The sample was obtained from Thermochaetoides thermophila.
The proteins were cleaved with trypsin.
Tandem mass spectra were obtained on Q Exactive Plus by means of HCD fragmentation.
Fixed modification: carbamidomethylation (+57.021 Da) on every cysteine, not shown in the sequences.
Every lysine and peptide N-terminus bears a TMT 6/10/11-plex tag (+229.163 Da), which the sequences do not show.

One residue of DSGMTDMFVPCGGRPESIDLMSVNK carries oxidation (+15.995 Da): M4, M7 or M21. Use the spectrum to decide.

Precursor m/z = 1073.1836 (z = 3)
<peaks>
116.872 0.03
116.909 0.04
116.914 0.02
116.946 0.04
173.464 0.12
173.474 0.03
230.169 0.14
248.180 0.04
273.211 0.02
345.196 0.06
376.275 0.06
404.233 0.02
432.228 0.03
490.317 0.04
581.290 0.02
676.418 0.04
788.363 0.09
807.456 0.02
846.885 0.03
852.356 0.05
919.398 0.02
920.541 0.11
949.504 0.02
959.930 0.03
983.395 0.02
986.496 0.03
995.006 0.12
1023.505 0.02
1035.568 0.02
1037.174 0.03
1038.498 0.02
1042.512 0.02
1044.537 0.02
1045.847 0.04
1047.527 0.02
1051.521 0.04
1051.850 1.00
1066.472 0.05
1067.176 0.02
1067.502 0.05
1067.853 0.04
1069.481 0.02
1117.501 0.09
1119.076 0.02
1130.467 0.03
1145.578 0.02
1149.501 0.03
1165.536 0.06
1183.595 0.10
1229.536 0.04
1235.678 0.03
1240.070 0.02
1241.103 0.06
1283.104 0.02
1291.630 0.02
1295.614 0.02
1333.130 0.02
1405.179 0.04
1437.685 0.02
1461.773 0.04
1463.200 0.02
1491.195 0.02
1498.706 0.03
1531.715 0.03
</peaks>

DSGM[Oxidation]TDMFVPCGGRPESIDLMSVNK, modified at M4. There is a fit between b6 at 852.356, y19²⁺ at 1183.595 and y20²⁺ at 1241.103 and M4, and none between b6 at 852.356, y19²⁺ at 1183.595 and y20²⁺ at 1241.103 and M7. Putting the modification on M4 matches y6 at 920.541, y16²⁺ at 995.006 and y19²⁺ at 1183.595; putting it on M21 does not.

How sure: almost certain
Peak assignments: 230.169 intact tag | 345.196 b1 | 376.275 y1 | 404.233 y5²⁺ | 432.228 b2 | 490.317 y2 | 676.418 y4 | 788.363 b6-CH4SO | 807.456 y5 | 852.356 b6 | 919.398 b7-CH4SO | 920.541 y6 | 983.395 b7 | 986.496 y16-NH3²⁺ | 995.006 y16²⁺ | 1035.568 y7 | 1044.537 y17²⁺ | 1051.850 prec-CH4SO³⁺ | 1066.472 b8-CH4SO | 1067.176 prec-H2O³⁺ | 1067.502 prec-NH3³⁺ | 1130.467 b8 | 1149.501 b19²⁺ | 1165.536 b9-CH4SO | 1183.595 y19²⁺ | 1229.536 b9 | 1235.678 y9 | 1241.103 y20²⁺ | 1291.630 y21²⁺ | 1461.773 y11